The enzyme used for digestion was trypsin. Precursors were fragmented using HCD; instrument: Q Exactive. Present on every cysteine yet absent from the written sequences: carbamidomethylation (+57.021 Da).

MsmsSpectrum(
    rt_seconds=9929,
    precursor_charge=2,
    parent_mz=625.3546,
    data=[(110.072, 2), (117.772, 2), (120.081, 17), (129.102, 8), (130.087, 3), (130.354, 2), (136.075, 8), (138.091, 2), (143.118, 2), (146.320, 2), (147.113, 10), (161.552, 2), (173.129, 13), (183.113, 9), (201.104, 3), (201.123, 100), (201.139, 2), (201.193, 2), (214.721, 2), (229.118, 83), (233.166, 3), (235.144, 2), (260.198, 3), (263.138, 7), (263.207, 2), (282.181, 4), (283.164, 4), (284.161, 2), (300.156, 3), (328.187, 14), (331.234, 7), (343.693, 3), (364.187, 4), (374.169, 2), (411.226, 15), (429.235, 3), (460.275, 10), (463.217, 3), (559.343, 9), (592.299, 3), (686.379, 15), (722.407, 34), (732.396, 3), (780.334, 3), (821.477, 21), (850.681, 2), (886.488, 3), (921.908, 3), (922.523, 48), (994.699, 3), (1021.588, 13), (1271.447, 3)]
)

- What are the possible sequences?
  DLVTVYVEALK
Estimated confidence: 0.99
Other candidates: none

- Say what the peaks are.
  147.113  y1
260.198  y2
331.234  y3
460.275  y4
559.343  y5
722.407  y6
821.477  y7
922.523  y8
1021.588  y9
229.118  b2
328.187  b3
429.235  b4
129.102  y1-H2O
130.087  y1-NH3
411.226  b4-H2O
201.123  a2
235.144  int(VY-CO)
263.138  int(VY)
300.156  int(VEA)
364.187  int(TVY)
463.217  int(YVEA)
136.075  imm(Y)

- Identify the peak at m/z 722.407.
  m/z 722.407 corresponds to y6, i.e. the last 6 residues (YVEALK), charge 1+.